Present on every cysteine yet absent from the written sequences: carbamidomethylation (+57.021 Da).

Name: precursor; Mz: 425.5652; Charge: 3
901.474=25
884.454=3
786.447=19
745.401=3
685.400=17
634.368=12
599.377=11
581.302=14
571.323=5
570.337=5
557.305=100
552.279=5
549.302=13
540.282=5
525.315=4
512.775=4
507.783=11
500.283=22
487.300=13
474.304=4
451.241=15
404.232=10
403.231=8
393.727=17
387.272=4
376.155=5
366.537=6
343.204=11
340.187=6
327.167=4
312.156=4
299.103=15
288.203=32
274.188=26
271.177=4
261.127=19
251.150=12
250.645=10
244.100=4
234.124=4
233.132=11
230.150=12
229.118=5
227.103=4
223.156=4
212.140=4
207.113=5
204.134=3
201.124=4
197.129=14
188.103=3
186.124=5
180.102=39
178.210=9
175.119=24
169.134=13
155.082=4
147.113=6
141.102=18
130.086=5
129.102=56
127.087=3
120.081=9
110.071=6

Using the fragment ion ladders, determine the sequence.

The precursor has m/z 425.5652 and charge 3+, which gives a neutral mass of 1273.674 Da.

The y ladder begins at 19.018 (water plus a proton) and is read from the C-terminus:
y1 175.119: +156.101 = R
y2 274.188: +99.069 = V
y3 403.231: +129.043 = E
y4 500.283: +97.052 = P
y5 557.305: +57.022 = G
y6 685.400: +128.095 = K
y7 786.447: +101.047 = T
y8 901.474: +115.027 = D
The gap from the last y ion to the whole peptide (MH+) is 373.21, which corresponds to residues not identified by this step

The steps fix [373.21 Da]DTKGPEVR, where a mass stands for residues that they leave open.

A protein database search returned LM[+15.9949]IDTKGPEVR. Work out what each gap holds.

373.21 Da is LM[+15.9949]I, whose residues add up to 373.204.
Peptide mass: 1273.670 Da (calculated).

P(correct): 99%
Interpreted peaks:
  175.12 y1
  274.19 y2
  403.23 y3
  500.28 y4
  250.65 y4^2+
  557.31 y5
  685.40 y6
  343.20 y6^2+
  786.45 y7
  393.73 y7^2+
  901.47 y8
  451.24 y8^2+
  507.78 y9^2+
  581.30 y10^2+
  261.13 b2
  540.28 y5-NH3
  884.45 y8-NH3
  549.30 y10-CH4SO^2+
  197.13 b2-CH4SO
  233.13 a2
  404.23 precursor-CH4SO^3+
  127.09 internal GP-CO
  155.08 internal GP
  186.12 internal KG
  201.12 internal ID-CO
  212.14 internal TK-H2O
  227.10 internal PE
  229.12 internal ID
  230.15 internal TK
  376.16 internal M[+15.9949]ID